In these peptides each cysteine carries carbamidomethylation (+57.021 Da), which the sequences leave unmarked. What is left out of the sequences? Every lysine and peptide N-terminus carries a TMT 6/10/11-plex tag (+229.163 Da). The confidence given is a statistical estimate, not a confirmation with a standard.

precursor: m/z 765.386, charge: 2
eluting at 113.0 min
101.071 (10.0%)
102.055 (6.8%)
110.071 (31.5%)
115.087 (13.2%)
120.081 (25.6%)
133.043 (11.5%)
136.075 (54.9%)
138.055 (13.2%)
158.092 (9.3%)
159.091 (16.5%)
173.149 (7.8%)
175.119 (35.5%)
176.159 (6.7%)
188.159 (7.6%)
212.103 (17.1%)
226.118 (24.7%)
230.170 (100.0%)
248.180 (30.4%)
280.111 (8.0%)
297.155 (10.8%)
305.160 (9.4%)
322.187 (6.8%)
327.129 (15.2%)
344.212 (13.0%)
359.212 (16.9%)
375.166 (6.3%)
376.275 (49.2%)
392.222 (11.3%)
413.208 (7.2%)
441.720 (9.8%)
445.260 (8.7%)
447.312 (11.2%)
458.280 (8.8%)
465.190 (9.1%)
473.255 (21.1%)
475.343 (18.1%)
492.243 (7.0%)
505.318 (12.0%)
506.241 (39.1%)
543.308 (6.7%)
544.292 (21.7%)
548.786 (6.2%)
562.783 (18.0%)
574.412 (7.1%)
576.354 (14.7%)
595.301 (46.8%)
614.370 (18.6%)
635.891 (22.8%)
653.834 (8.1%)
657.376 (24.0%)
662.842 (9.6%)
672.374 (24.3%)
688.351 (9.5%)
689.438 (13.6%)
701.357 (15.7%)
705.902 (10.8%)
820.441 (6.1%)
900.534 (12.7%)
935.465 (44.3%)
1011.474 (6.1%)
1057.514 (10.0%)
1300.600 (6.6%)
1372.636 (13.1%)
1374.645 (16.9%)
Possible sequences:
1. NEALYDICFR [0.99]
Modified residues: only the fixed ones
Chemical formula: C65[13C]4H105N16[15N]O20S
Theoretical neutral mass: 1528.7547 Da
Matched intensity: 42%
Cleavages seen: 8 of 9
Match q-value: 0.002
Residues the ladder does not order: I7-C8
Peak assignments: 230.17 is whole tag, 136.08 is immonium Y, 595.30 is y4, 935.47 is b6, 175.12 is y1, 120.08 is immonium F, 657.38 is b4, 544.29 is b3, 473.26 is b2, 344.21 is b1, 133.04 is immonium C(cam), 1057.51 is y8, 305.16 is y2-NH3, 158.09 is y1-NH3, 465.19 is y3-NH3, 445.26 is a2, 322.19 is y2, 102.06 is immonium E, 820.44 is b5

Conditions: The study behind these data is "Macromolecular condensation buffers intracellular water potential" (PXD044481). The sample was obtained from Mus musculus. Peptides were produced with trypsin as the protease. Tandem mass spectra were obtained on Q Exactive by means of HCD fragmentation.